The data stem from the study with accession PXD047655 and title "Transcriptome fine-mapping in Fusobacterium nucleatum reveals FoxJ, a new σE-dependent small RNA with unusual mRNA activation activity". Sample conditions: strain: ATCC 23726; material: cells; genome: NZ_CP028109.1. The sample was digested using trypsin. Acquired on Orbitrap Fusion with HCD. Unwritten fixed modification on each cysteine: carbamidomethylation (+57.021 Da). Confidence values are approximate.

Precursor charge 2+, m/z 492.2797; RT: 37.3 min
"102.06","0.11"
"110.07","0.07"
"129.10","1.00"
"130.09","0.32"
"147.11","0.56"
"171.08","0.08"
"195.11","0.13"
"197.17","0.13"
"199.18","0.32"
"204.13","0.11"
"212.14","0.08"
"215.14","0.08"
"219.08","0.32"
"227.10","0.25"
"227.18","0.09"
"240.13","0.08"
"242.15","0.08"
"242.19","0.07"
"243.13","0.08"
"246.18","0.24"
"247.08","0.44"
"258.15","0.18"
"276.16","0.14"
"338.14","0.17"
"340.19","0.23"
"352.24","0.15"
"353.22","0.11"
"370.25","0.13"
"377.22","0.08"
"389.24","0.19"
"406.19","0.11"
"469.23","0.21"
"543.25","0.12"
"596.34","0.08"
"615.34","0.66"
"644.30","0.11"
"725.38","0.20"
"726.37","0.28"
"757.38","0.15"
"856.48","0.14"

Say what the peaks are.
147.11,y_1 +K
204.13,y_2 +G
406.19,y_4 +SD
543.25,y_5 +H
644.30,y_6 +T
757.38,y_7 +L
227.18,b_2 +LI
129.10,y_1-H2O
130.09,y_1-NH3
199.18,a_2
110.07,imm H

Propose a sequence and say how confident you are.
LILTHSDGK
Estimated probability: 99%
Probable co-eluting peptide: KLQPELEK, 2+, precursor 492.79. Ions: b_2 242.19, y_2 276.16, b_3 370.25, y_3 389.24, b_5 596.34, y_5 615.34, y_7 856.48